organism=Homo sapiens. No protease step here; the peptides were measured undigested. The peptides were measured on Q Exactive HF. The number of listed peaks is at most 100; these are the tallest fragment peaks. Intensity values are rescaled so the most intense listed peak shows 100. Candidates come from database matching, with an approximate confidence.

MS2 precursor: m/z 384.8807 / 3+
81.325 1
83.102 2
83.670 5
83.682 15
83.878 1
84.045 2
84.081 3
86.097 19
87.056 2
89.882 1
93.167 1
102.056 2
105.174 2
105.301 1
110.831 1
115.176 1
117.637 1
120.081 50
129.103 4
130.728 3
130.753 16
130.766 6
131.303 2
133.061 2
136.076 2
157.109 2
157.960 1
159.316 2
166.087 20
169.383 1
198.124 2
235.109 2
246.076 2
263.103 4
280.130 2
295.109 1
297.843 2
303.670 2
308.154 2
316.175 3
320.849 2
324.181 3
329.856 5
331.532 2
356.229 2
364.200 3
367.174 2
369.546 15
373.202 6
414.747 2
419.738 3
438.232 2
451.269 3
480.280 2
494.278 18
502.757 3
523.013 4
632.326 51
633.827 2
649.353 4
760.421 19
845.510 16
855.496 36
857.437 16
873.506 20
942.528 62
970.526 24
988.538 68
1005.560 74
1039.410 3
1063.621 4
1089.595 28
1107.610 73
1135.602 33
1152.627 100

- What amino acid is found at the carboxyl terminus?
  Phenylalanine, symbol F.

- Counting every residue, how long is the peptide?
  A total of 9 residues.

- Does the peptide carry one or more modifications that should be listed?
  The answer is no.

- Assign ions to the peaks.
  84.081,immonium K-NH3
86.097,immonium L/I
87.056,immonium N
120.081,immonium F
157.109,b2^2
166.087,y1
263.103,y2-NH3
280.130,y2
308.154,b5-NH3^2
356.229,int(KLN)
494.278,b8^2
632.326,b5
760.421,b6
845.510,a7
855.496,b7-H2O
873.506,b7
970.526,b8-NH3
1152.627,parent

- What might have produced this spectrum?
  RRFGDKLNF
Est. probability: 99%
Alternative assignments: none close

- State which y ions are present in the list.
  y1 and y2.

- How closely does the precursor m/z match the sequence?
  Theoretical m/z = 384.8806, thus error = +0.3 ppm.

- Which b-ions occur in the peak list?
  b2, b5, b6, b7 and b8.